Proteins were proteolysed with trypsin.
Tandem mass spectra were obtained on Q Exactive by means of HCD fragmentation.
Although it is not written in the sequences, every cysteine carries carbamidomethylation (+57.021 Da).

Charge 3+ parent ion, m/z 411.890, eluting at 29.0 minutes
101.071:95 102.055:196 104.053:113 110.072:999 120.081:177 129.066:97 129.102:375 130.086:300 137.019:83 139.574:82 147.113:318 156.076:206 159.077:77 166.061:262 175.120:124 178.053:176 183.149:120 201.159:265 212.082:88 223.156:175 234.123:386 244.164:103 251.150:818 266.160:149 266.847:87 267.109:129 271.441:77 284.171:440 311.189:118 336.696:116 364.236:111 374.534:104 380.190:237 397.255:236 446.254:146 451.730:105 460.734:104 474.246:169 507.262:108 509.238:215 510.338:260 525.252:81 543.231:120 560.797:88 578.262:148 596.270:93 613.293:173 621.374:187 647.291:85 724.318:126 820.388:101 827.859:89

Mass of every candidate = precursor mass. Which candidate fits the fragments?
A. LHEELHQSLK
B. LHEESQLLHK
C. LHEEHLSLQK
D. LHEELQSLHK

B

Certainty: confident
Explained peaks:
- 101.071: Q immonium
- 102.055: E immonium
- 110.072: H immonium
- 129.102: y_1-18
- 130.086: y_1-17
- 147.113: y_1
- 223.156: a_2
- 251.150: b_2
- 266.160: y_2-18
- 267.109: int(HE)
- 284.171: y_2
- 311.189: y_5-17^2+
- 364.236: int(LLH)
- 380.190: b_3
- 397.255: y_3
- 509.238: b_4
- 510.338: y_4
- 560.797: y_9^2+
- 578.262: b_5-18
- 596.270: b_5
- 621.374: y_5-17
- 724.318: b_6
- 820.388: b_7-17